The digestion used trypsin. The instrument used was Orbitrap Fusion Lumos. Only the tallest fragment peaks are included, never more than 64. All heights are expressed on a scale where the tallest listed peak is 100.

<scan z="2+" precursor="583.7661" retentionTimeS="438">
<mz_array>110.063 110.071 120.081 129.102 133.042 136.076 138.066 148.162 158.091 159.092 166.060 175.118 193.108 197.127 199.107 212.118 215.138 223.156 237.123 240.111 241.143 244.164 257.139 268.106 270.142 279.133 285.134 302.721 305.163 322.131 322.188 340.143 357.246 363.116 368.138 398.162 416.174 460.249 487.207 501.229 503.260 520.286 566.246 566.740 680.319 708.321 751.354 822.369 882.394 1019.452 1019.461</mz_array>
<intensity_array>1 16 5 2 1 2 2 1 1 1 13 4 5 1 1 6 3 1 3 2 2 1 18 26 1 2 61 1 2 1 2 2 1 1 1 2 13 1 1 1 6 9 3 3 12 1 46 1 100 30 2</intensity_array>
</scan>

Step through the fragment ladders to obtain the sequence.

For the precursor at m/z 583.7661 in charge state 2+, the neutral mass is 1165.518 Da.

y ions, from the C-terminus, starting at water plus a proton (19.018):
y1 175.118: +156.100 = R
y2 322.188: +147.070 = F
y4 520.286: +198.098 = possibly P + T (order not shown)
y5 680.319: +160.033 = C(+57.02)
y6 751.354: +71.035 = A
y7 882.394: +131.040 = M
y8 1019.452: +137.058 = H
End of the y ladder to MH+: 147.07 = F

b series, reading in from the N-terminus, initial value a proton (1.007):
b2 285.134: +284.127 = possibly F + H (order not shown)
b3 416.174: +131.040 = M
b4 487.207: +71.033 = A

Partial sequence: FHMAC[Carbamidomethyl]<198.098>FR.

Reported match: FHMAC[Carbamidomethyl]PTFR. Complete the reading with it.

The gap of 198.098 is PT, calculated 198.100.
The whole peptide comes to 1165.516 Da, against 1165.518 measured.

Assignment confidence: 99%
Labelled peaks:
ion	m/z
immonium H	110.071
immonium F	120.081
immonium C(cam)	133.042
y1-NH3	158.091
y1	175.118
int. PT	199.107
a2	257.139
b2	285.134
y2-NH3	305.163
y2	322.188
int. HMA	340.143
int. MAC[Carbamidomethyl]	363.116
b3-H2O	398.162
b3	416.174
b4	487.207
y8-H2O^2	501.229
y4-NH3	503.260
y4	520.286
y5	680.319
y6	751.354
y7	882.394
y8	1019.452